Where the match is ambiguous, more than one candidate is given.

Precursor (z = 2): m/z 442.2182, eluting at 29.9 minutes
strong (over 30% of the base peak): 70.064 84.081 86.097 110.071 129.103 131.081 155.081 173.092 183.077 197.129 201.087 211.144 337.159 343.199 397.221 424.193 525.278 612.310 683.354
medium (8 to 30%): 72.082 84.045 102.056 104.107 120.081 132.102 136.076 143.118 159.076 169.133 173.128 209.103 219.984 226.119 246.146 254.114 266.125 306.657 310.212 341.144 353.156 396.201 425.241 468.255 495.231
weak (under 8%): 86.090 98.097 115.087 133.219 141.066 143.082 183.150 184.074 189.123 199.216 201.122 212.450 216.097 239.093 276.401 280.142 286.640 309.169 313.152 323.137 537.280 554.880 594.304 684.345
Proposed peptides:
  EAASGAHAGL | high, 99%
Molecular formula: C36H58N12O14
Theoretical neutral mass: 882.4195 Da
Explained intensity: 56%
Cleavages seen: 7 of 9
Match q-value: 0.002
Protein: Hairy/enhancer-of-split related with YRPW motif protein 1 (HEY1, Q9Y5J3)
Neutral mass: 882.422 Da
Stretches of unproven order: E1-A2, H7-A8
Labelled peaks: imm(E-H2O) at 84.045, imm(L/I) at 86.097, a1+ at 102.056, imm(H) at 110.071, internal AA-CO at 115.087, internal AS-CO at 131.081, y1+ at 132.102, internal AS-H2O at 141.066, internal AA at 143.082, internal AS at 159.076, a2+ at 173.092, b2-H2O+ at 183.077, y2+ at 189.123, b2+ at 201.087, internal AH at 209.103, internal ASG at 216.097, b3-H2O+ at 254.114, internal GAH at 266.125, internal AHA at 280.142, y7++ at 306.657, internal GAHA at 337.159, b4-H2O+ at 341.144, internal SGAH at 353.156, y4+ at 397.221, y5+ at 468.255, y6+ at 525.278, y7-H2O+ at 594.304, y7+ at 612.310, y8+ at 683.354

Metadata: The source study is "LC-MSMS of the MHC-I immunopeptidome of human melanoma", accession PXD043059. Species of origin: Homo sapiens. Sample conditions: extract: MHC class I immunoprecipitated peptides. Enzyme: none (no digestion step). What were the spectra measured on? orbitrap.